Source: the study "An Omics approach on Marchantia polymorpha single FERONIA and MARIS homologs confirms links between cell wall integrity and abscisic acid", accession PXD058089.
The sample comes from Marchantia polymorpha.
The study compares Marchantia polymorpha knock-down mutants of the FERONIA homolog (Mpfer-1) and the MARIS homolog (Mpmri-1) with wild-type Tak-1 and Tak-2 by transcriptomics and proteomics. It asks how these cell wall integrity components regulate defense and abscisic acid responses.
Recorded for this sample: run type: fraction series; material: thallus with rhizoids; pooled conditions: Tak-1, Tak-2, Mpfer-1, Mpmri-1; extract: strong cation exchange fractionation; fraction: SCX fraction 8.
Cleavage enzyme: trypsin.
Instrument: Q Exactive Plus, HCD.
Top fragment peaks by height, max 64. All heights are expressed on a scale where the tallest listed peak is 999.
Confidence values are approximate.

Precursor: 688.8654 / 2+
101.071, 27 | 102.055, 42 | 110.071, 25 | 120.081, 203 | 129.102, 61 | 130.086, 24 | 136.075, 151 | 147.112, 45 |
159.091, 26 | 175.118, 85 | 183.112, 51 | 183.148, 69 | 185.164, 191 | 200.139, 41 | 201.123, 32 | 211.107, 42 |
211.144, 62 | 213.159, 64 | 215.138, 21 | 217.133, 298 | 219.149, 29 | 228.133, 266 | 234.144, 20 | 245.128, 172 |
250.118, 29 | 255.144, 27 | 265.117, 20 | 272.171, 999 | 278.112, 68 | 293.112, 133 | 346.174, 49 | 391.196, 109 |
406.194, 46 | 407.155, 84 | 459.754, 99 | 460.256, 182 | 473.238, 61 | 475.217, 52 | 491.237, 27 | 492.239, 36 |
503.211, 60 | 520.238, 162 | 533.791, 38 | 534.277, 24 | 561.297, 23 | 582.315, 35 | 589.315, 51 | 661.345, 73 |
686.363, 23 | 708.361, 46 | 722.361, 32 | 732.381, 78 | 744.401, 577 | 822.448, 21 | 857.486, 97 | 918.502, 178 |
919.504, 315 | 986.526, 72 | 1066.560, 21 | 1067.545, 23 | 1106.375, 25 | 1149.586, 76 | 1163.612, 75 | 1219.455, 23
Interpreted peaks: y1 +R 175.118, y2 +P 272.171, y6 744.401, y7 +I 857.486, y8 +E 986.526, y9 +Y 1149.586, b2 +LN 228.133, b3 +Y 391.196, b4 +E 520.238, y2-NH3 255.144, b2-NH3 211.107, b4-NH3 503.211, a2 200.139, internal IP-CO 183.148, internal IP 211.144, internal NY-CO 250.118, internal YE-CO 265.117, internal NY 278.112, internal YE 293.112, internal YEI 406.194, internal NYE 407.155, internal PIFD 473.238, immonium E 102.055, immonium F 120.081, immonium Y 136.075
Match: LNYEIPIFDPR [99%]
Modifications: none
Formula: C65H97N15O18
Theoretical neutral mass: 1375.7136 Da
Precursor error: +1.9 ppm
Explained intensity: 58%
Bond coverage: 6 of 10
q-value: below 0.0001
Protein match: lycopene beta-cyclase (AXG93_517s1030, A0A176VI81)
Position in protein: 98-108
Neutral mass: 1375.716 Da
Residues whose order the peaks leave open: L1-N2, P6-D9